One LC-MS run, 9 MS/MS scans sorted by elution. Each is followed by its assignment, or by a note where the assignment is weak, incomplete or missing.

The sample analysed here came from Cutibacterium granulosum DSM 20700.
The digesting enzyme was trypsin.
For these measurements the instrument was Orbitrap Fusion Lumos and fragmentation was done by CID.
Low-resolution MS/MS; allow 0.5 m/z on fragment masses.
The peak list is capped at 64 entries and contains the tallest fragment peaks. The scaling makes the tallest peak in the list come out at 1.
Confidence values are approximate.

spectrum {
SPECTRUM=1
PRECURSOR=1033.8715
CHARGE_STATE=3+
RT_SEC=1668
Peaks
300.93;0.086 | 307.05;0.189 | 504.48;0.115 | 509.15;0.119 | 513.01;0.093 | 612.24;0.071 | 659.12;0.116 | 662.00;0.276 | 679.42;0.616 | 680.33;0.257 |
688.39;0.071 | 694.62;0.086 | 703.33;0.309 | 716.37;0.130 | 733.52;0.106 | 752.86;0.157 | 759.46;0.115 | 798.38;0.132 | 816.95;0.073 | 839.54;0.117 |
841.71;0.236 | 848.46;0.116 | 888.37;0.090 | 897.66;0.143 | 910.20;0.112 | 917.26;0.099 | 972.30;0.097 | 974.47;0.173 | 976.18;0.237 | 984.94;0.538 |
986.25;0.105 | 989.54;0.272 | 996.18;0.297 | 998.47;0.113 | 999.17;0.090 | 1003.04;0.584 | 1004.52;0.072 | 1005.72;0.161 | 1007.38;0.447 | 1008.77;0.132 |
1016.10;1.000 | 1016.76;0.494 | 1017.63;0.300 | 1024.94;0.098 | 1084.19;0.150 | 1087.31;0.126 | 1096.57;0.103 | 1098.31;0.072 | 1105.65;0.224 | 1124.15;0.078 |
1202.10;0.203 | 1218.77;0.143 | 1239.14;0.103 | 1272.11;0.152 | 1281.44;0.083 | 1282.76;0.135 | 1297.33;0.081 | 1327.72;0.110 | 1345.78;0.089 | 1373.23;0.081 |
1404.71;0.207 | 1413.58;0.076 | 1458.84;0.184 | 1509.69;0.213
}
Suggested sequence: unknown
Measured neutral mass: 3098.593 Da

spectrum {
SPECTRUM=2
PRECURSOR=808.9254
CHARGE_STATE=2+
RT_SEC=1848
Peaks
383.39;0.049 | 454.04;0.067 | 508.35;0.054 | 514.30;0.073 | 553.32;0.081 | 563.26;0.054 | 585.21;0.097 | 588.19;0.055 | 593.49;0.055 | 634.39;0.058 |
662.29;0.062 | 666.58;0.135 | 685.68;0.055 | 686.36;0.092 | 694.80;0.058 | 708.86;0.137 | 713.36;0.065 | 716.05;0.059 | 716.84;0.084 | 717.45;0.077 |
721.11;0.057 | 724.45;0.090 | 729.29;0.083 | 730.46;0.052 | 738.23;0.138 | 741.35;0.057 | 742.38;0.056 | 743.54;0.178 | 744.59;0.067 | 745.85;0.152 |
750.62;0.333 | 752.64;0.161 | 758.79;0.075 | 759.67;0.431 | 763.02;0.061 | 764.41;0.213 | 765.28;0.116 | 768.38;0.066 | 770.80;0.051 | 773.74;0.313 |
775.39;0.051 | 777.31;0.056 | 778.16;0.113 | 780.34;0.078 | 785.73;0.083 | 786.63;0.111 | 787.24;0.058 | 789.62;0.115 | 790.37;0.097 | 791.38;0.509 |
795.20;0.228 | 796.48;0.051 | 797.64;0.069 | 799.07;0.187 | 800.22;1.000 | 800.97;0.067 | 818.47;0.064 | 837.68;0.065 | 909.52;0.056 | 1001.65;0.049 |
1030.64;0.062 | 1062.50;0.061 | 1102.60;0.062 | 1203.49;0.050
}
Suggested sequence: not identified
Measured neutral mass: 1615.836 Da

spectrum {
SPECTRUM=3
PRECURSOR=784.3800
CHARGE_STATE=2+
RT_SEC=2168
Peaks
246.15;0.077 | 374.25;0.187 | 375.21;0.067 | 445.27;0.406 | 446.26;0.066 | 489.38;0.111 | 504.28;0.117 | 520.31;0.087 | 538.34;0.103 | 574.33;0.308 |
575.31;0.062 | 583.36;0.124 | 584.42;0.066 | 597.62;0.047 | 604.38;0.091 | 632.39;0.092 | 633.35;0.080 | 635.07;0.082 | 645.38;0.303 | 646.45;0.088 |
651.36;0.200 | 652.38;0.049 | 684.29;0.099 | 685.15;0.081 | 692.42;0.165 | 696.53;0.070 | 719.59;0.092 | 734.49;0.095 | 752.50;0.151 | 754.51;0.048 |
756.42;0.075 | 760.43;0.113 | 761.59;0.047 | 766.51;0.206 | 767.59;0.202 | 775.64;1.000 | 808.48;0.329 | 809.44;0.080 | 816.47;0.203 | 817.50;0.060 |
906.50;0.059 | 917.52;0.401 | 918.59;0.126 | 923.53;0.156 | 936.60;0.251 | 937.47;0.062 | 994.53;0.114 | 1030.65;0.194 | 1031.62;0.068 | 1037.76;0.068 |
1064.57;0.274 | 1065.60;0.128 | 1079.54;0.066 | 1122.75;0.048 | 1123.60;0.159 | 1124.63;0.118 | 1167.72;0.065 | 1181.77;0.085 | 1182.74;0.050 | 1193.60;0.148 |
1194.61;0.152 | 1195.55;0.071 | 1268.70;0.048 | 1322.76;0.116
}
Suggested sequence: no reliable match
Measured neutral mass: 1566.745 Da

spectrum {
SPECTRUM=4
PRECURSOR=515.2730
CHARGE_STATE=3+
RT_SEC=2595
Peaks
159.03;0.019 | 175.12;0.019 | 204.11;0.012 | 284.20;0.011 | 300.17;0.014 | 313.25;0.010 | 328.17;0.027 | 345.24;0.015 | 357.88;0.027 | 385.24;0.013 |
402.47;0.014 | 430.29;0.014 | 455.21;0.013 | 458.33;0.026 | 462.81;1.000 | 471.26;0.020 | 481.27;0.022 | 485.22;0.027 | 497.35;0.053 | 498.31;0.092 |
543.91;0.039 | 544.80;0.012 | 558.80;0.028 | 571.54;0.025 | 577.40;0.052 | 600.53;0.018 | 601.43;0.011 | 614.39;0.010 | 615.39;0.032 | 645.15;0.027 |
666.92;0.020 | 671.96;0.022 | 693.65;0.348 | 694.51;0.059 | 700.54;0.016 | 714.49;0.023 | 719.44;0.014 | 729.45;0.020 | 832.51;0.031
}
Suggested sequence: SAPFFAGGHDVIVAR, high, 98%
Molecular formula: C71H106N20O19; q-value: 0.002; Measured neutral mass: 1542.797 Da
Marked peaks: y4 458.33, y11^2 571.54, y12^2 645.15, y13^2 693.65, b11^2 543.91, y3-NH3 328.17, b10-H2O^2 485.22

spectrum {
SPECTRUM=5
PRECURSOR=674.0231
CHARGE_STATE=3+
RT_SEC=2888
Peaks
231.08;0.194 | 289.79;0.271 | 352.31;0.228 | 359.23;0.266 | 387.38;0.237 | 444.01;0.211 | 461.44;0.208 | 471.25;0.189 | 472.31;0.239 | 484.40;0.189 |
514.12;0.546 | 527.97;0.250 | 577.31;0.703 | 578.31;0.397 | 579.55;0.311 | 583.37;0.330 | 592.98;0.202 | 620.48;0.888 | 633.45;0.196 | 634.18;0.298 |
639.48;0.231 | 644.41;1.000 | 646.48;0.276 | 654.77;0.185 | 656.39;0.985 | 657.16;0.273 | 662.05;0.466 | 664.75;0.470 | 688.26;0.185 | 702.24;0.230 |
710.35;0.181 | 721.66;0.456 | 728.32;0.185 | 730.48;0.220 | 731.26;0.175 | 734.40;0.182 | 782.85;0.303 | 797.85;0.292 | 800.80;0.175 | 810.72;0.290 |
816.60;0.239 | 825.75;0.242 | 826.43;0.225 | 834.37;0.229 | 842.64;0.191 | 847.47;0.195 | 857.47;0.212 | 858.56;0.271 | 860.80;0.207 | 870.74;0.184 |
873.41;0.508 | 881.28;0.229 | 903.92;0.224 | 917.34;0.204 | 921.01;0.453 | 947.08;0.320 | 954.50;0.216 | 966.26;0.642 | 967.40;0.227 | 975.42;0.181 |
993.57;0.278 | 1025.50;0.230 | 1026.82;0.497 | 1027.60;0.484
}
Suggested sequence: no reliable match
Measured neutral mass: 2019.047 Da

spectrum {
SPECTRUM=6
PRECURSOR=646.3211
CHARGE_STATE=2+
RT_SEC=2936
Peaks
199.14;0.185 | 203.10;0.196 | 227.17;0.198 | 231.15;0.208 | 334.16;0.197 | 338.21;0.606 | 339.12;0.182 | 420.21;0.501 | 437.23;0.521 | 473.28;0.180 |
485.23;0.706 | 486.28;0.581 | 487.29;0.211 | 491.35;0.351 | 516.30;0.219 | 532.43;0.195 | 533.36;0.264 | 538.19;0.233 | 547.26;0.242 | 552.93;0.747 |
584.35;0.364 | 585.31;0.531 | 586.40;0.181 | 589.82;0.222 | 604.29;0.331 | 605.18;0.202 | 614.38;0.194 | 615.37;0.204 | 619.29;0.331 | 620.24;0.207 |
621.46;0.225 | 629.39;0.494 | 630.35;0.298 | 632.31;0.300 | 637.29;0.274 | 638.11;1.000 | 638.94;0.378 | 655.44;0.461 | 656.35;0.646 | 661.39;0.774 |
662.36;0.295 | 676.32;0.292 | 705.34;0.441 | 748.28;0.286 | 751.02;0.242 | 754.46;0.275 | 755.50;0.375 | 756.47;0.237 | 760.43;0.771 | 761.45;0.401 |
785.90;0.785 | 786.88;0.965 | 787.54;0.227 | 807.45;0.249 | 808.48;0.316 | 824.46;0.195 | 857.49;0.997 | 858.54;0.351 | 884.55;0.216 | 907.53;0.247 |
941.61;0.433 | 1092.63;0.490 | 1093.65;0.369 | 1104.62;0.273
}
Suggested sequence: TSYGEVAVFYR, fairly high, 85%; anything else, very low, 15%
Molecular formula: C60H86N14O18; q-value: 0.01; Measured neutral mass: 1290.628 Da
Marked peaks: y2 338.21, y3 485.23, y4 584.35, y5 655.44, y6 754.46, b5 538.19, b8 807.45, b3-H2O 334.16

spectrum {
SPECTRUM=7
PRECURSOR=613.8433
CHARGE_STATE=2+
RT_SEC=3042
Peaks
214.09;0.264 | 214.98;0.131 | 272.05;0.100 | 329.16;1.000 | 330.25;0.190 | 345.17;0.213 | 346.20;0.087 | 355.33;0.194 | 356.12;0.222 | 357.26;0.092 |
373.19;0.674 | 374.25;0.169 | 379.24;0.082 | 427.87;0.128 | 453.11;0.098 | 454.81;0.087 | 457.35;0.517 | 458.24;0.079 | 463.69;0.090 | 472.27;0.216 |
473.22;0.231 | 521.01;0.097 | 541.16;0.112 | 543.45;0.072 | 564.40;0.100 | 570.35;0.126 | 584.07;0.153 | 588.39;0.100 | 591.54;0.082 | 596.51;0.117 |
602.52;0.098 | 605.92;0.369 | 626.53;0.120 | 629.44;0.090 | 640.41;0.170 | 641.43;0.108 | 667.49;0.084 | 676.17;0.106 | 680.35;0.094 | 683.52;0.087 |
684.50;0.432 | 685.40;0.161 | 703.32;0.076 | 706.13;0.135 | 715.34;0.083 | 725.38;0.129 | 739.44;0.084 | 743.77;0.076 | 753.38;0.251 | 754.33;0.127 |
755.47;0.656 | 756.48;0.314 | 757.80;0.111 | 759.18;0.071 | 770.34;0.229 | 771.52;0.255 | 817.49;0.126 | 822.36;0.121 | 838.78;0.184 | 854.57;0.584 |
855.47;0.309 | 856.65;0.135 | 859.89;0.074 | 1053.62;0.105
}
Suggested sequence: no peptide assigned
Measured neutral mass: 1225.672 Da

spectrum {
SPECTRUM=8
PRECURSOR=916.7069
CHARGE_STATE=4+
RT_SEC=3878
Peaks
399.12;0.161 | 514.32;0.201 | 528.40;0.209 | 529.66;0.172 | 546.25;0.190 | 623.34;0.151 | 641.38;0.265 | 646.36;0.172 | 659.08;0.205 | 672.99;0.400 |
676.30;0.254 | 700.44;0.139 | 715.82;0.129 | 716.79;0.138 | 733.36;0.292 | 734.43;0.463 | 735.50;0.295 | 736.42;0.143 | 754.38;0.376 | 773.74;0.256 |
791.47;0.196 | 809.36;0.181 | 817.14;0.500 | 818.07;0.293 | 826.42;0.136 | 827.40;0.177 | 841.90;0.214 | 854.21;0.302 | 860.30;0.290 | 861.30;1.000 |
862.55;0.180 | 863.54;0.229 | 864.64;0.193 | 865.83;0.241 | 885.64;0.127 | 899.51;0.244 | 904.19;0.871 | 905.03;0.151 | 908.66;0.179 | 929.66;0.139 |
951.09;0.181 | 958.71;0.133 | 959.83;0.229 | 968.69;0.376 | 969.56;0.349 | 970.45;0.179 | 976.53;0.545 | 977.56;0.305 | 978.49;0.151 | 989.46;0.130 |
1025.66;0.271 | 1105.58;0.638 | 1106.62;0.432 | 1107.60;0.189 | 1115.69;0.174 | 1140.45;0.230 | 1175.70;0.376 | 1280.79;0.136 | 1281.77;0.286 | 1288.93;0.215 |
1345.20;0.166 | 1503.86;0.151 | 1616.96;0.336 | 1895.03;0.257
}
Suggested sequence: LAEVTGYEIEPADDLIESSSDNGAYITVHSAIKR, fairly high, 90%
Molecular formula: C159H251N41O58; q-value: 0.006; Measured neutral mass: 3662.798 Da
Marked peaks: y16^2 860.30, y24^3 854.21, b5 514.32, b7 734.43, b8 863.54, b9 976.53, b10 1105.58, b14 1503.86, b15 1616.96, b9 13C 977.56, b10 13C 1106.62

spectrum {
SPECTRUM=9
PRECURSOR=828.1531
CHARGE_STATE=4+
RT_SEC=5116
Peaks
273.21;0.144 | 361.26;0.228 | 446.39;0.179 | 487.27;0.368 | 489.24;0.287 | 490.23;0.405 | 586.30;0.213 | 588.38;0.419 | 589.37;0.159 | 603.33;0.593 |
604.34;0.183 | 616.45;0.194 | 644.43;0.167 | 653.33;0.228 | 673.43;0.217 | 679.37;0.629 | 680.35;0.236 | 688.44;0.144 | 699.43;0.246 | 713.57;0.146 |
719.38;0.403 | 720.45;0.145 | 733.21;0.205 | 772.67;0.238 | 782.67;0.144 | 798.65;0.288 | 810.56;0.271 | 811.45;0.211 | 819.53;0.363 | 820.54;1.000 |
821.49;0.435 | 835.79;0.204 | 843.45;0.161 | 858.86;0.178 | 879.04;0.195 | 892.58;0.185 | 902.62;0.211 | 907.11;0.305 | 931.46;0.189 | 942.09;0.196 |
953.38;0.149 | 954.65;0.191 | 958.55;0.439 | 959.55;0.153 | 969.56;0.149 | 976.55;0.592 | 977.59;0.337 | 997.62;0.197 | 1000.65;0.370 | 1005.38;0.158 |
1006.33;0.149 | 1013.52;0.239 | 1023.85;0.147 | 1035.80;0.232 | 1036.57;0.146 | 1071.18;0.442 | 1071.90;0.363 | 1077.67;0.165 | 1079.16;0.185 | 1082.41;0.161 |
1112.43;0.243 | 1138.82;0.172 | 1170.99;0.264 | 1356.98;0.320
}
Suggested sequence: no reliable match
Measured neutral mass: 3308.583 Da